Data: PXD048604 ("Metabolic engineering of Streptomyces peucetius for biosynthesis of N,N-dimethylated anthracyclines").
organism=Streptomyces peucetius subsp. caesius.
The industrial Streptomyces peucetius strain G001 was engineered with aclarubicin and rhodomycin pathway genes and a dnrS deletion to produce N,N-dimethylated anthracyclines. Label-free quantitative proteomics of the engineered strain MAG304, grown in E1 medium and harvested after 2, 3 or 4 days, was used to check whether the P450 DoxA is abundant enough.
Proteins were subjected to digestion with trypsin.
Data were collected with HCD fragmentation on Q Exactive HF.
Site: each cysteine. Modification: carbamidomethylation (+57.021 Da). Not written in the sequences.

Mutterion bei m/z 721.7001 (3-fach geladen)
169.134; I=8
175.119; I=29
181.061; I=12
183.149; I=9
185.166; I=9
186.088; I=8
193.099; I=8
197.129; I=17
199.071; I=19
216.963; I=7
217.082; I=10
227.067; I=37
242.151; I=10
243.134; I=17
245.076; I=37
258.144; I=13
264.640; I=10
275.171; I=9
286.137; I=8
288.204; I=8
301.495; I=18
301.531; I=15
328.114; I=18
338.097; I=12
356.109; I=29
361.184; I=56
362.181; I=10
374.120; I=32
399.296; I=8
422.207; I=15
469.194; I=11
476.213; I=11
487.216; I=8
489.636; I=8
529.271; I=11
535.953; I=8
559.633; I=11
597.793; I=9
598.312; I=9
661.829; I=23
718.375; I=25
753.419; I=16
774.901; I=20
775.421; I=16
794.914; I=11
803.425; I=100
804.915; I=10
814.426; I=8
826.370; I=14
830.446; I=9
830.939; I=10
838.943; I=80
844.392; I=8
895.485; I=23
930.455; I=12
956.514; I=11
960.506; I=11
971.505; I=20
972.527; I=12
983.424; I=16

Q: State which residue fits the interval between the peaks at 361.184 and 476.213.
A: gap=115.029; residue=aspartate (D); residue mass=115.027

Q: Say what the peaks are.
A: 803.425 is y14(2+); 838.943 is y15(2+); 361.184 is y3; 227.067 is b2-H2O; 245.076 is b2; 374.120 is b3; 356.109 is b3-H2O; 175.119 is y1; 718.375 is y12(2+); 661.829 is y11(2+); 895.485 is y16(2+); 774.901 is y13(2+); 243.134 is EL internal; 422.207 is y7(2+); 826.370 is y7-NH3; 930.455 is b17(2+); 476.213 is y4; 529.271 is y9(2+); 794.914 is y14-NH3(2+); 469.194 is b4-H2O; 242.151 is LQ internal; 217.082 is a2; 597.793 is y10(2+); 830.446 is y15-NH3(2+)

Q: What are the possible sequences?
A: {"EDELAGLLQHTIPNRDGER": "very high"}